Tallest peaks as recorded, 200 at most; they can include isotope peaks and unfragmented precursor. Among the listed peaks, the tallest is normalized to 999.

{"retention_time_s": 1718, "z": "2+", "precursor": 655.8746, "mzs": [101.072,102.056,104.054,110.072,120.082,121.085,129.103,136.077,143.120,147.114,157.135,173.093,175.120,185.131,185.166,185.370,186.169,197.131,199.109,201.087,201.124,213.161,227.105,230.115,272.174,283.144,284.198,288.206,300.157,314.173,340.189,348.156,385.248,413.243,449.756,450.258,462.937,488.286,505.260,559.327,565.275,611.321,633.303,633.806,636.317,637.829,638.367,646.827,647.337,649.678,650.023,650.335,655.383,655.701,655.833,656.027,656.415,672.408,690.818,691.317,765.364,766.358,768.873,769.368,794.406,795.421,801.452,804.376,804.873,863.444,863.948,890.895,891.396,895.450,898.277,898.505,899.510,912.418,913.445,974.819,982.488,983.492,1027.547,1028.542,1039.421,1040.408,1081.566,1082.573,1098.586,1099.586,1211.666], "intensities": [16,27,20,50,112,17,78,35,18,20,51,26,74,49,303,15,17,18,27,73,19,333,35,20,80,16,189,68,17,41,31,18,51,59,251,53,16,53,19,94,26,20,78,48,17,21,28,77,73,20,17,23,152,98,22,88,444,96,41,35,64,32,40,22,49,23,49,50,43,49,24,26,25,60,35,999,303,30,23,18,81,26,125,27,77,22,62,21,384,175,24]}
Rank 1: VLAEPELAAELR
Posterior probability: 99%
Not ruled out: none
Chemical formula: C58H99N15O19 | Monoisotopic mass: 1309.7242 Da | Precursor mass error: +8.0 ppm | Bonds covered: 10 of 11 | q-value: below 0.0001
Identified fragments:
102.056,immonium E
157.135,internal-LA-CO
173.093,internal-AE-CO
175.120,y1
185.131,internal-LA
185.166,a2
186.169,a2 13C
199.109,internal-EP-CO
201.087,internal-AE
213.161,b2
227.105,internal-EP
284.198,b3
288.206,y2
314.173,internal-LAE
340.189,internal-PEL
385.248,a4
413.243,b4
449.756,y8 2+
450.258,y8 2+ 13C
488.286,y4
559.327,y5
672.408,y6
801.452,y7
898.505,y8
899.510,y8 13C
1027.547,y9
1028.542,y9 13C
1081.566,y10-NH3
1082.573,y10-NH3 13C
1098.586,y10
1099.586,y10 13C
1211.666,y11

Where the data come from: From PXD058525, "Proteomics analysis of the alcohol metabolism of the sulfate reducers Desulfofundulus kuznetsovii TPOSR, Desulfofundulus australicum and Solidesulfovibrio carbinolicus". Experimental condition: material: cells; genotype: wild type; treatment: electron donor: ethanol; dose: 20 mM; medium: sulfate basal medium with cobalt and vitamin B12; time: mid-exponential phase. Digestion was done with trypsin. For these measurements the instrument was Orbitrap Exploris 480 and fragmentation was done by HCD.